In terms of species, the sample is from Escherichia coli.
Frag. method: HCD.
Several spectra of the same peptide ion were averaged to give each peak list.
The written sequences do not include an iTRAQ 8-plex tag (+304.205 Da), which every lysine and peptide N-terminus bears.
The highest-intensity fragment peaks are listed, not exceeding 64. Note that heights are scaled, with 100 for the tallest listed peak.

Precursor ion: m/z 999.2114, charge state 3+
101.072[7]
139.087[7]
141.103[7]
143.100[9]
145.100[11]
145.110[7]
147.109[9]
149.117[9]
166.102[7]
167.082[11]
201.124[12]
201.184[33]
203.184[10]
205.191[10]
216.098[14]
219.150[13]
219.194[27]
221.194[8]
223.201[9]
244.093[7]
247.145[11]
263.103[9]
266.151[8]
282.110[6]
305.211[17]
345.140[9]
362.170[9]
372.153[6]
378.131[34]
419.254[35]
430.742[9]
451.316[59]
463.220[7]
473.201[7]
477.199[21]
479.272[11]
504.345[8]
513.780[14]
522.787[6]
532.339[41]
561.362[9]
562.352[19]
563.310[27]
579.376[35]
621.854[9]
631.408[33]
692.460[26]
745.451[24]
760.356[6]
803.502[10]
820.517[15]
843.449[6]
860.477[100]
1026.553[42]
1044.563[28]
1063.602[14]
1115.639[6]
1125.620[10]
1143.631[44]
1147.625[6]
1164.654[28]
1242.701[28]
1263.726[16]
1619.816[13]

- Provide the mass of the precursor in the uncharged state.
  (m/z − 1.00728) × 3 = 2994.612 Da.

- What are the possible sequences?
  {"NIVNDPSVVFDDIVTNEQIQK": "99%"}

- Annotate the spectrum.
  451.316 y1 | 579.376 y2 | 692.460 y3 | 820.517 y4 | 1063.602 y6 | 1164.654 y7 | 1263.726 y8 | 419.254 b1 | 532.339 b2 | 631.408 b3 | 745.451 b4 | 860.477 b5 | 1044.563 b7 | 1143.631 b8 | 1242.701 b9 | 1619.816 b12 | 561.362 y2-H2O | 562.352 y2-NH3 | 803.502 y4-NH3 | 1147.625 y7-NH3 | 843.449 b5-NH3 | 1026.553 b7-H2O | 1125.620 b8-H2O | 504.345 a2 | 1115.639 a8 | 201.124 int(VT) | 216.098 int(TN) | 219.150 int(VF-CO) | 244.093 int(NE) | 247.145 int(VF) | 263.103 int(FD) | 345.140 int(TNE) | 362.170 int(VFD) | 372.153 int(NEQ) | 378.131 int(FDD) | 473.201 int(TNEQ) | 477.199 int(VFDD) | 101.072 imm(Q) | 305.211 tag ion

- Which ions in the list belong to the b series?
  b1, b2, b3, b4, b5, b7, b8, b9 and b12.

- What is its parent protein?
  Ribonucleoside-diphosphate reductase 1 subunit beta (nrdB, P69924), residues 129 to 149.

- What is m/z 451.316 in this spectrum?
  m/z 451.316 is y1: the last residue (K), charge 1+.